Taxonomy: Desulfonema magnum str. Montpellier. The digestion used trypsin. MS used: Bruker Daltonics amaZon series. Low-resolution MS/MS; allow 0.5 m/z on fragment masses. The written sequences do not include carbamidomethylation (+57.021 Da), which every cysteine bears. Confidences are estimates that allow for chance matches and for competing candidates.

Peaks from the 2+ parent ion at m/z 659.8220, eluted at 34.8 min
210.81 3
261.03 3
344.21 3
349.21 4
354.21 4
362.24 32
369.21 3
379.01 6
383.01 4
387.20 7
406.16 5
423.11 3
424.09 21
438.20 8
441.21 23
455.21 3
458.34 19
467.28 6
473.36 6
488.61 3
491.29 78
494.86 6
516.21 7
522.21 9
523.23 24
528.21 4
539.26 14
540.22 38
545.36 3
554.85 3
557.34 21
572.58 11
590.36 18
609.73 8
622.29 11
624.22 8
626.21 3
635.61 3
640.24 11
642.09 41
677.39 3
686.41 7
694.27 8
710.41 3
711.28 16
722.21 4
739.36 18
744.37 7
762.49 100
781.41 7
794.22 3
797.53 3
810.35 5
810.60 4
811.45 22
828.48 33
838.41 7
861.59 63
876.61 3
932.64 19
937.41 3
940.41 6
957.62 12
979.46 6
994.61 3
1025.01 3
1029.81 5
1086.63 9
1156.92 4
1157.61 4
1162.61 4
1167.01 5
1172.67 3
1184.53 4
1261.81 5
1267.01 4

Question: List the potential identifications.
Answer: TGNNAVTAVETNK
Estimated confidence: 0.99
Alternatives: none close

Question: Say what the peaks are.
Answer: 344.21 y(3)-H2O, 362.24 y(3), 369.21 b(4)-H2O, 387.20 b(4), 441.21 b(5)-NH3, 458.34 b(5), 473.36 y(4)-H2O, 491.29 y(4), 539.26 b(6)-H2O, 540.22 b(6)-NH3, 557.34 b(6), 590.36 y(5), 640.24 b(7)-H2O, 711.28 b(8)-H2O, 744.37 y(7)-H2O, 762.49 y(7), 811.45 b(9)-NH3, 828.48 b(9), 861.59 y(8), 932.64 y(9), 957.62 b(10), 1172.67 b(12)

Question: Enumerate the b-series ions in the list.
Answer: b4, b5, b6, b9, b10 and b12.

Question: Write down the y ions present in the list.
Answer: y3, y4, y5, y7, y8 and y9.

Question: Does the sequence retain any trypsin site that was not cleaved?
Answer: Zero missed sites.

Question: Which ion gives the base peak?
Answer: The identity of the m/z 762.49 peak is y(7): the last 7 residues (TAVETNK), charge 1+.